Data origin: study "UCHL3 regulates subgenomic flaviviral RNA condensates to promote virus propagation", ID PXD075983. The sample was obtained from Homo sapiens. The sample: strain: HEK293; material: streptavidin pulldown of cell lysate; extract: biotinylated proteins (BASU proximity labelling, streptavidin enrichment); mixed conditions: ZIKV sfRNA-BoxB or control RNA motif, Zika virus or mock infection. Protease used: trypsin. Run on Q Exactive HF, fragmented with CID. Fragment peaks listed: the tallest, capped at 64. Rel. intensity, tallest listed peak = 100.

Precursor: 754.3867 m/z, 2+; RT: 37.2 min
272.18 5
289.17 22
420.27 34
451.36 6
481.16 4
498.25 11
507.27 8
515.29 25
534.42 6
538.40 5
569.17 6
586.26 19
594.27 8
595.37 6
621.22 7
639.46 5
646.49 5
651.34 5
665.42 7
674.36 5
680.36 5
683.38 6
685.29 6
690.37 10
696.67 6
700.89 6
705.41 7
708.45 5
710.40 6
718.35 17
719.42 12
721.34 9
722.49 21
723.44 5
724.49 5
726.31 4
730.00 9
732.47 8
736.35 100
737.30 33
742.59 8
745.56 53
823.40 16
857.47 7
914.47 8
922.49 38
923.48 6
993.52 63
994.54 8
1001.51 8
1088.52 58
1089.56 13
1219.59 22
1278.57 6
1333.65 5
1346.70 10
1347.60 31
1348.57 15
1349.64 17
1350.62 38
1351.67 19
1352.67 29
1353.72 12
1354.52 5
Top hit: [TMTpro]-DSSGTAVAPENR (prob. 0.99)
Monoisotopic mass: 1506.7599 Da
Precursor mass error: -0.7 ppm
Cleavages seen: 9 of 11
Protein match: NEDD4-like E3 ubiquitin-protein ligase WWP2 (WWP2, O00308)
Residues: 167-178
Protein's organism: Homo sapiens
Annotated peaks: b8 (993.52); y11 (1088.52); b7 (922.49); b10 (1219.59); y2 (289.17); b6 (823.40); y4-NH3 (498.25); y10 (1001.51); y9 (914.47); b2 (507.27); y8 (857.47); b11 (1333.65); b4 (651.34)